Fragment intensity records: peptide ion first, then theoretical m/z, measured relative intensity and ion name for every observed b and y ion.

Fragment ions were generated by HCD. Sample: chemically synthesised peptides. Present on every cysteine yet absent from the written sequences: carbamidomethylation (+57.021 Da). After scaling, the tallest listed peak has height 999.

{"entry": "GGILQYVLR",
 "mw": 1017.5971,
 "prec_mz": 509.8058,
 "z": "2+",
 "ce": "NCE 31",
 "m_z": [175.119,228.134,288.203,339.700,341.218,387.271,396.242,469.277,550.335,632.340,678.393,791.477],
 "relInt": [110,509,130,30,120,150,100,20,779,20,999,699],
 "assignment": ["y1","b3","y2","y5^2+","b4","y3","y6^2+","b5","y4","b6","y5","y6"]}

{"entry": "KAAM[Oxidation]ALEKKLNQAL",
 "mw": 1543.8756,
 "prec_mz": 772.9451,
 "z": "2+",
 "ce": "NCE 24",
 "m_z": [271.176,331.198,418.212,445.241,489.249,558.325,602.333,607.850,637.860,671.879,673.379,686.420,707.398,708.898,731.376,814.515,859.471,943.557,987.566,1056.641,1100.650,1127.678,1214.693],
 "relInt": [30,70,40,70,50,40,90,40,20,470,240,110,999,190,90,110,50,70,80,70,100,70,80],
 "assignment": ["b3","y3","b4","y4","b5","y5","b6","b11^2+","y11^2+","b12^2+","y12^2+","y6","b13^2+","y13^2+","b7","y7","b8","y8","b9","y9","b10","y10","b11"]}

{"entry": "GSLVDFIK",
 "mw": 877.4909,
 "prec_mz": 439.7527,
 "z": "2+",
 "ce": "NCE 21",
 "m_z": [145.061,147.113,258.145,260.197,357.213,367.726,407.265,411.242,522.292,619.309,621.361,732.393,734.445],
 "relInt": [210,90,120,30,50,470,60,50,490,10,999,10,480],
 "assignment": ["b2","y1","b3","y2","b4","y6^2+","y3","y7^2+","y4","b6","y5","b7","y6"]}

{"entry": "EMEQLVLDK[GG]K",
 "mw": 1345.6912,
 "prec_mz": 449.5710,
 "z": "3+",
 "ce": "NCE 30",
 "m_z": [147.113,195.129,261.090,309.184,358.719,389.251,390.133,504.278,518.192,617.362,631.276,716.430,730.344,829.514],
 "relInt": [40,10,80,70,30,599,50,480,190,999,190,210,20,60],
 "assignment": ["y1","y2^2+","b2","y4^2+","y5^2+","y2","b3","y3","b4","y4","b5","y5","b6","y6"]}

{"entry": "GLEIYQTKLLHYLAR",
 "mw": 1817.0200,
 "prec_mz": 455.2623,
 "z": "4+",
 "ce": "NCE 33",
 "m_z": [171.113,175.119,246.156,300.155,330.185,359.240,386.727,414.915,443.269,469.270,506.965,507.316,522.303,557.840,621.870,659.362,703.401,759.943,772.446,885.531,1013.625,1114.673],
 "relInt": [509,260,100,40,390,390,60,40,150,300,50,270,999,659,220,769,729,30,509,470,120,180],
 "assignment": ["b2","y1","y2","b3","y5^2+","y3","y6^2+","y10^3+","y7^2+","y11^3+","y12^3+","y8^2+","y4","y9^2+","y10^2+","y5","y11^2+","y12^2+","y6","y7","y8","y9"]}

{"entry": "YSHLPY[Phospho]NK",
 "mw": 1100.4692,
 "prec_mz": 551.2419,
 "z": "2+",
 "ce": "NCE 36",
 "m_z": [147.113,251.103,261.156,388.162,426.194,469.710,501.246,504.185,598.298,601.238,714.322,841.328,851.381,938.413],
 "relInt": [60,20,80,400,140,60,60,100,10,999,250,10,20,10],
 "assignment": ["y1","b2","y2","b3","y6^2+","y7^2+","b4","y3","b5","y4","y5","b6","y6","y7"]}

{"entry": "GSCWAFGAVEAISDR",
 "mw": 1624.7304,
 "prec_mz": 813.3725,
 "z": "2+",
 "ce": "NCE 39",
 "m_z": [145.061,175.119,290.146,305.091,377.178,490.262,491.171,561.299,562.208,690.342,789.410,860.447,917.469,1064.537,1135.574,1321.654],
 "relInt": [40,999,80,240,250,120,20,400,30,180,170,140,609,599,420,120],
 "assignment": ["b2","y1","y2","b3","y3","y4","b4","y5","b5","y6","y7","y8","y9","y10","y11","y12"]}

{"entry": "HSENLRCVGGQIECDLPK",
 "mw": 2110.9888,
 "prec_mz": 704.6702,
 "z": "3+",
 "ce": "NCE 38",
 "m_z": [147.113,225.098,244.166,354.141,357.250,369.188,449.203,468.184,472.277,498.738,527.248,555.759,581.268,619.788,632.307,676.330,737.369,740.852,761.350,874.434,878.380,879.935,987.972,996.468,1053.489,1110.511,1116.535,1215.604,1238.569],
 "relInt": [270,250,999,40,100,10,20,30,10,30,40,70,40,500,40,120,30,130,40,10,160,10,40,30,20,50,20,20,80],
 "assignment": ["y1","b2","y2","b3","y3","b6^2+","b7^2+","b4","y4","b8^2+","b9^2+","b10^2+","b5","b11^2+","y5","b12^2+","b6","b13^2+","y6","y7","b15^2+","y15^2+","y17^2+","b8","b9","b10","y10","y11","b11"]}

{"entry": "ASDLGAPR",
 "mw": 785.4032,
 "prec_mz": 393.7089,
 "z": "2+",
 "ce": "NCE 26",
 "m_z": [159.076,175.119,257.161,272.172,274.103,343.209,400.230,513.314,628.341,715.373],
 "relInt": [150,30,40,90,290,80,999,360,440,100],
 "assignment": ["b2","y1","y5^2+","y2","b3","y3","y4","y5","y6","y7"]}